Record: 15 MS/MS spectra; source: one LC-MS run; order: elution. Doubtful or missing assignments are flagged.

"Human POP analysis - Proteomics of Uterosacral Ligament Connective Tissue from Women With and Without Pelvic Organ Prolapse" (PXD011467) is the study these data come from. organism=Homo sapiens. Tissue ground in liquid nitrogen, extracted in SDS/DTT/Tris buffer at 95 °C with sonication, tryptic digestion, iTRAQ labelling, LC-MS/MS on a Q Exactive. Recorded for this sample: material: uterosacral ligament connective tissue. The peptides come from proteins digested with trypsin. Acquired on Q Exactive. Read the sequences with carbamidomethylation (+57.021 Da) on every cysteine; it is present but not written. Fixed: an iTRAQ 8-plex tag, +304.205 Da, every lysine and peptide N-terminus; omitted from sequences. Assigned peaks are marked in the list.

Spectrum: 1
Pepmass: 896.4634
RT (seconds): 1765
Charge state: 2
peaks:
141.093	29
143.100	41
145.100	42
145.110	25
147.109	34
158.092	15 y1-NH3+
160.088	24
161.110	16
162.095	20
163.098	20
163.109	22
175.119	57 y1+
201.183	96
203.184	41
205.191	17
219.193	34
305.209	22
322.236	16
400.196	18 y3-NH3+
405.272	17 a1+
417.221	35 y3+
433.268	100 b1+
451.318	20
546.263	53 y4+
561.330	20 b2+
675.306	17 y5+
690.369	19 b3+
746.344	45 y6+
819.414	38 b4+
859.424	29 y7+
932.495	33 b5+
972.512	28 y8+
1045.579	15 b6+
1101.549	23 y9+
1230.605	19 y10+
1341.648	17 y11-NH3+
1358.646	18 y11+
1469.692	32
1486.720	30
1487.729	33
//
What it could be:
1. QQEELLAEENQR as its M+1 isotope, high, 99%
PTMs: only the fixed ones
Backbone bonds with an ion: 10 of 11
Protein's organism: Homo sapiens

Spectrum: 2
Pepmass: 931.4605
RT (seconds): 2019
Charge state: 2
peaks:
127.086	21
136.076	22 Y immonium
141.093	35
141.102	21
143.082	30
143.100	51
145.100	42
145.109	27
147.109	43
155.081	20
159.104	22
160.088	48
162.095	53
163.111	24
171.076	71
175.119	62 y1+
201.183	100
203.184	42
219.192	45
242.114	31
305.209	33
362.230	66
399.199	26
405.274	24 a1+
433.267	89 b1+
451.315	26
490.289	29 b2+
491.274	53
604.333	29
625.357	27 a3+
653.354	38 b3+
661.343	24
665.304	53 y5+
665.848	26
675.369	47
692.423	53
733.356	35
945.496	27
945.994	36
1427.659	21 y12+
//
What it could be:
1. QGYILNSDQTTCR as its M+2 isotope, medium, 65%

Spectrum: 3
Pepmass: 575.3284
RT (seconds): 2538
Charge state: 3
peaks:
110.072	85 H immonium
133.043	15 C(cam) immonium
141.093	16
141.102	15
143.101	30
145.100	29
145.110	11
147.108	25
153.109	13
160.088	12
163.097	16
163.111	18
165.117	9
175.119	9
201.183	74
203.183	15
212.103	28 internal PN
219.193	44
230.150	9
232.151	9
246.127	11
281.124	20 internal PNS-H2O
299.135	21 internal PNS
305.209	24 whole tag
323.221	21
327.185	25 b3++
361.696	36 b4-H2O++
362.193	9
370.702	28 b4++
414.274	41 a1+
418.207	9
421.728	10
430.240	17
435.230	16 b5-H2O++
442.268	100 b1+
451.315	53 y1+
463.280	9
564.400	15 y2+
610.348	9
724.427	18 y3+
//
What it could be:
1. HPNSFICLK, high, 99%
PTMs: only the fixed ones
Precursor error: -3.9 ppm
Backbone bonds with an ion: 6 of 8
Protein's organism: Homo sapiens

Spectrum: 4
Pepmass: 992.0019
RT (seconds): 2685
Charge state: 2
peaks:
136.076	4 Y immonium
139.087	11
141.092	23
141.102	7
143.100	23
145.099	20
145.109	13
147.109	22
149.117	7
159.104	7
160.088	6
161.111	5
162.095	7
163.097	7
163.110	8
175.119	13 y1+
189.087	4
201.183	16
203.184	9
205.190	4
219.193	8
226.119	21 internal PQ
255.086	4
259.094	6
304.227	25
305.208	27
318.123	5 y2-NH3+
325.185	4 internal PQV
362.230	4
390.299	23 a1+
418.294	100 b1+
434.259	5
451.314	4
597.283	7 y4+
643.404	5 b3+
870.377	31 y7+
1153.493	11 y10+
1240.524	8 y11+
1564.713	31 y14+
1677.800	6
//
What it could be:
1. LPQVSPADSGEYVCR as its M+1 isotope, high, 99%
PTMs: only the fixed ones
Backbone bonds with an ion: 7 of 14
Protein's organism: Homo sapiens

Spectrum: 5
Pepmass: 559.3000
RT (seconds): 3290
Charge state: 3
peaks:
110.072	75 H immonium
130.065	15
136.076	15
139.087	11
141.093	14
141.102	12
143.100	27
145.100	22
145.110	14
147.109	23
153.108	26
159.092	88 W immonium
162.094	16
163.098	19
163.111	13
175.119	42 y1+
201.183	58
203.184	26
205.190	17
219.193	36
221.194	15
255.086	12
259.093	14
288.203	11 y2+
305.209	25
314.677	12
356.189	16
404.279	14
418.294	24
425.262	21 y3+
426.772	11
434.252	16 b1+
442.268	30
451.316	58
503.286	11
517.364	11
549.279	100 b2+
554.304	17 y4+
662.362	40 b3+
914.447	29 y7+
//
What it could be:
1. EDLVSSWEHIR as its M+1 isotope, high, 99%
PTMs: only the fixed ones
Backbone bonds with an ion: 8 of 10
Protein's organism: Homo sapiens

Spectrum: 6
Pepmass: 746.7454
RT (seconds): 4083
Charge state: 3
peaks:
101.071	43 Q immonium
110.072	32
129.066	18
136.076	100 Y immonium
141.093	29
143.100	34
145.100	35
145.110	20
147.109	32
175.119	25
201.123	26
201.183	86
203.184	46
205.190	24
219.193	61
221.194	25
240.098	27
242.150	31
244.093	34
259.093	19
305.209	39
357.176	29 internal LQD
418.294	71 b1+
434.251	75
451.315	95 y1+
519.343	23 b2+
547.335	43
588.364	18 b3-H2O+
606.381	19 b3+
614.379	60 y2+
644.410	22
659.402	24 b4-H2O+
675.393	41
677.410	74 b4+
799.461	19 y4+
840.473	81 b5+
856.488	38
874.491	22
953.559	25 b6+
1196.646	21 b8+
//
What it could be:
1. ITSAYLQDIENAYK as its M+1 isotope, high, 99%
PTMs: only the fixed ones
Backbone bonds with an ion: 10 of 13
Protein's organism: Homo sapiens

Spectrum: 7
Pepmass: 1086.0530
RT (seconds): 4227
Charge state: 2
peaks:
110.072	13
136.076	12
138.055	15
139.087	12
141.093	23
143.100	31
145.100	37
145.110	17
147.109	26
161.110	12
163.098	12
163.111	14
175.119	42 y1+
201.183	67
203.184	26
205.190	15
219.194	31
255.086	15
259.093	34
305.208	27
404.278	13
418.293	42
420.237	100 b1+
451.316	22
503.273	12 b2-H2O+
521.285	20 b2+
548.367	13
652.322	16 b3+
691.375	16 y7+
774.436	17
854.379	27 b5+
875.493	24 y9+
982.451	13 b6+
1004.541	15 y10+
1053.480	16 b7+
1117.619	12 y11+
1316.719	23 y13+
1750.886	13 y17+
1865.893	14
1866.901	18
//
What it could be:
1. DTMSDQALEALSASLGTR as its M+1 isotope, high, 99%
PTMs: only the fixed ones
Backbone bonds with an ion: 10 of 17
Protein's organism: Homo sapiens

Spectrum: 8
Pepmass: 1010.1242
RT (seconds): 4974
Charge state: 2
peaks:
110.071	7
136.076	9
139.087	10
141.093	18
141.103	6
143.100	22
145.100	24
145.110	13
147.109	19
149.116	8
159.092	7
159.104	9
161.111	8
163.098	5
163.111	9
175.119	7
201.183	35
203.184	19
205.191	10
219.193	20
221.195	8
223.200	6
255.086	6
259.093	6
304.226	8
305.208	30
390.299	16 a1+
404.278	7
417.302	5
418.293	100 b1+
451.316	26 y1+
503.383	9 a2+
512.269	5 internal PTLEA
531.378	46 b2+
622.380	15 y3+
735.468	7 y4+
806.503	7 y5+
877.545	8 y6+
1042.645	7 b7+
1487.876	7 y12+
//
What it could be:
1. ILPTLEAVAALGNK as its M+1 isotope, high, 99%
PTMs: only the fixed ones
Backbone bonds with an ion: 8 of 13
Protein's organism: Homo sapiens

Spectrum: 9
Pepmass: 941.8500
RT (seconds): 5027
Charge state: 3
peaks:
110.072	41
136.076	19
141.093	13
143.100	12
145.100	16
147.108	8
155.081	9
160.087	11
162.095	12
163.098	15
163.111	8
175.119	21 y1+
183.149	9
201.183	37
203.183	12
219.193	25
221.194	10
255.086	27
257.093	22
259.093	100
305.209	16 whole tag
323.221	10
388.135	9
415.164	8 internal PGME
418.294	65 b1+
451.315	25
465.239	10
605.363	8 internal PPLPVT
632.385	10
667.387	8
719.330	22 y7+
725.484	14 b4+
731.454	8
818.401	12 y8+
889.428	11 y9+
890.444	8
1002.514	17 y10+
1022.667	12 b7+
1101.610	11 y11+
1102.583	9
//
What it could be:
1. LPPLPVTPGMEGAGVVIAVGEGVSDR as its M+2 isotope, fairly high, 90%
PTMs: only the fixed ones
Backbone bonds with an ion: 9 of 25
Protein's organism: Homo sapiens

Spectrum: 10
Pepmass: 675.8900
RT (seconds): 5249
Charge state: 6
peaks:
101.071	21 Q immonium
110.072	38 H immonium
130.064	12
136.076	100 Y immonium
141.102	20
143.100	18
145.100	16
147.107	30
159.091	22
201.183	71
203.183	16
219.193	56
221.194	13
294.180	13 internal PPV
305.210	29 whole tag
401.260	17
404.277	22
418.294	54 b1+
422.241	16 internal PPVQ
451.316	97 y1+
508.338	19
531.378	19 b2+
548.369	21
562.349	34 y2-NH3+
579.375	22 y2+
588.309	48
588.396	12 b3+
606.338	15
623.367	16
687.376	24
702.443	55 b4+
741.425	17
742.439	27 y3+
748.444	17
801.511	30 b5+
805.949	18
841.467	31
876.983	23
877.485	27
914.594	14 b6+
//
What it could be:
1. LLGNVLVCVLAHHFGKEFTPPVQAAYQK as its M+1 isotope, fairly high, 90%
PTMs: only the fixed ones
Backbone bonds with an ion: 9 of 27
Protein's organism: Homo sapiens

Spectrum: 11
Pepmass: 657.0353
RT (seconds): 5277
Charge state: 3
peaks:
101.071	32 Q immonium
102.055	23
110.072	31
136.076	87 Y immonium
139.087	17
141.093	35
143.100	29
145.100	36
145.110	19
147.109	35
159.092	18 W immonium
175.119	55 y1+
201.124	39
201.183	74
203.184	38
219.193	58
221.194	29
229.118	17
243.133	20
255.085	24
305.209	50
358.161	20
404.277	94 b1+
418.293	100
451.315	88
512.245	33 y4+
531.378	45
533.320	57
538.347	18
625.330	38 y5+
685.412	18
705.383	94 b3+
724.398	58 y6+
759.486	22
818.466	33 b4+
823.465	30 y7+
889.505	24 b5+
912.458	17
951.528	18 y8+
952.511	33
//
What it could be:
1. VWDLAQQVVLSSYR as its M+1 isotope, high, 98%
PTMs: only the fixed ones
Backbone bonds with an ion: 10 of 13
Protein's organism: Homo sapiens

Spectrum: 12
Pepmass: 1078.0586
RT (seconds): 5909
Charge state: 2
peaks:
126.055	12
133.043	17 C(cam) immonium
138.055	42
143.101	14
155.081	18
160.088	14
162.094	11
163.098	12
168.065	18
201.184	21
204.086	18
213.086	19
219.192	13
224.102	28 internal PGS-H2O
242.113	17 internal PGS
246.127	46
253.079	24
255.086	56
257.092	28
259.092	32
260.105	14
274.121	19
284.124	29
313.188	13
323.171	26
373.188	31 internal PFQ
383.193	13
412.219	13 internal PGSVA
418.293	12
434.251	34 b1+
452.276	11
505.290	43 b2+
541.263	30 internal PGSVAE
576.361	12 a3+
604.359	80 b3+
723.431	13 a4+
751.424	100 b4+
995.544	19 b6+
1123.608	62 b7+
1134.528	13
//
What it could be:
1. EAVFPFQPGSVAEVCIT, medium, 70%

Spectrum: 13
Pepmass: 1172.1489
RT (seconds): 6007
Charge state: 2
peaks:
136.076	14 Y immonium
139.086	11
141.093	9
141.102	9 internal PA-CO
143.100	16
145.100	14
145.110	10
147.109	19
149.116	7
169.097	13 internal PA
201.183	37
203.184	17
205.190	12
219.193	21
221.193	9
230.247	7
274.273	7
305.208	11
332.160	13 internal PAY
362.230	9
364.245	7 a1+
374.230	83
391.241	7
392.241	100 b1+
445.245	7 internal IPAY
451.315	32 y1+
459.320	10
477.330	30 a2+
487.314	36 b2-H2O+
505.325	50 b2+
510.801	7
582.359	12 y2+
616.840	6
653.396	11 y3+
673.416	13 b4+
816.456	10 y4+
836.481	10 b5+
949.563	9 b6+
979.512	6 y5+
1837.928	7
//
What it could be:
1. SIPAYLAETLYYAMK as its M+1 isotope, high, 99%
PTMs: only the fixed ones
Backbone bonds with an ion: 10 of 14
Protein's organism: Homo sapiens

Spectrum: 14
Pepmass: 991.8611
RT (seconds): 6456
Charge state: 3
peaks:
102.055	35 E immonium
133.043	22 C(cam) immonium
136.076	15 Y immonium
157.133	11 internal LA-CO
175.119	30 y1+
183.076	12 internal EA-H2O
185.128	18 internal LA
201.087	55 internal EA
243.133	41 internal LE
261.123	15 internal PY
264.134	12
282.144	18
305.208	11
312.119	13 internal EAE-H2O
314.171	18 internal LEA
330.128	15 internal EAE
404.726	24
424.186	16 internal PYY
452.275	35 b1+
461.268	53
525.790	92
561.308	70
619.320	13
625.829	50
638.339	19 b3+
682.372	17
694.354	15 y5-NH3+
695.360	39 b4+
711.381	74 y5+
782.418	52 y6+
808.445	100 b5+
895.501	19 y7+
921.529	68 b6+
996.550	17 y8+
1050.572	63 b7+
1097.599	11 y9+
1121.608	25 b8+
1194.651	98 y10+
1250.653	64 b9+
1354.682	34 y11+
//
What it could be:
1. FGEGLLEAELAALCPTTLAPYYLR as its M+1 isotope, high, 99%
PTMs: only the fixed ones
Backbone bonds with an ion: 16 of 23
Protein's organism: Homo sapiens

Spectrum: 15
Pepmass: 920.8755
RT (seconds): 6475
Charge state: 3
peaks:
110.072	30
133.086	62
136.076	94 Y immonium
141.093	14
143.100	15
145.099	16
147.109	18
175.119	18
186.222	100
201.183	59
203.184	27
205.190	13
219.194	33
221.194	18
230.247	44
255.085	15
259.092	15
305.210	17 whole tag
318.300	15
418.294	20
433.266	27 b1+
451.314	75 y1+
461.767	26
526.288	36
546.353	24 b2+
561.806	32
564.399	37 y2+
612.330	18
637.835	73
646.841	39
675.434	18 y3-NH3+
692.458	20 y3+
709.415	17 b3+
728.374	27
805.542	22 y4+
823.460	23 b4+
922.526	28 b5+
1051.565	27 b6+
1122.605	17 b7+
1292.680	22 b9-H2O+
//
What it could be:
1. QLYNVEATSYALLALLQLK as its M+1 isotope, high, 99%
PTMs: only the fixed ones
Backbone bonds with an ion: 11 of 18
Protein's organism: Homo sapiens